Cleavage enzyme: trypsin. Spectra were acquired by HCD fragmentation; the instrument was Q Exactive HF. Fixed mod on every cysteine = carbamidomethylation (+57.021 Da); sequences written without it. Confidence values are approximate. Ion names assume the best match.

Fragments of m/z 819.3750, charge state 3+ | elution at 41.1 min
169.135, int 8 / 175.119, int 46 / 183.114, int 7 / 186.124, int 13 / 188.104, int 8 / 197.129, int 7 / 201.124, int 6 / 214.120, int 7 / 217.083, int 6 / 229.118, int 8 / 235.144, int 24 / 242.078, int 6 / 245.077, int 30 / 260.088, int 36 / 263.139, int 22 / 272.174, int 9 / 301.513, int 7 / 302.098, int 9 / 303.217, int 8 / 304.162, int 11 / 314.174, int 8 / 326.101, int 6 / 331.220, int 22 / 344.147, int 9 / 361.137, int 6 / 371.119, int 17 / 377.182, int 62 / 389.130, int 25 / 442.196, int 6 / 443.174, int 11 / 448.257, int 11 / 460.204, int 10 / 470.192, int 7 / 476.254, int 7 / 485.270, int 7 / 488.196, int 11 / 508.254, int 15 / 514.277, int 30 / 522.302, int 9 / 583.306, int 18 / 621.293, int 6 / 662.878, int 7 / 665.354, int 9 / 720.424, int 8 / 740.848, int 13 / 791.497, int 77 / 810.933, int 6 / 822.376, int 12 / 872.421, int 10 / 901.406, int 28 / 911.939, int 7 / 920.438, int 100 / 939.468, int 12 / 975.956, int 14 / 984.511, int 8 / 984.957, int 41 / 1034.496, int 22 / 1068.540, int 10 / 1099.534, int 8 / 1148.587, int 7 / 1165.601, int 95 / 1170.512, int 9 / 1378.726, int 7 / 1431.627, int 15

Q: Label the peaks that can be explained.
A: {"175.119": "y1+ +R", "304.162": "y2+ +E", "508.254": "y4+ +GF", "901.406": "y7+ +TYE", "1170.512": "y10+ +PGD", "740.848": "y13++ +GPR", "822.376": "y14++ +Y", "920.438": "y16++ +PV", "984.957": "y17++ +E", "1034.496": "y18++ +V", "260.088": "b3+ +SGD", "389.130": "b4+ +E", "488.196": "b5+ +V", "975.956": "y17-H2O++", "242.078": "b3-H2O+", "371.119": "b4-H2O+", "470.192": "b5-H2O+", "361.137": "a4+", "460.204": "a5+", "302.098": "int GDE", "344.147": "int DEV"}

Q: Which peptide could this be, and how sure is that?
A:
- SGDEVEPVYGPRPGDTYEGFER 99%

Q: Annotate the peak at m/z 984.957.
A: m/z 984.957 is due to y17++, that is, the last 17 residues (EPVYGPRPGDTYEGFER), charge 2+.

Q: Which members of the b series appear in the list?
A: b3, b4 and b5.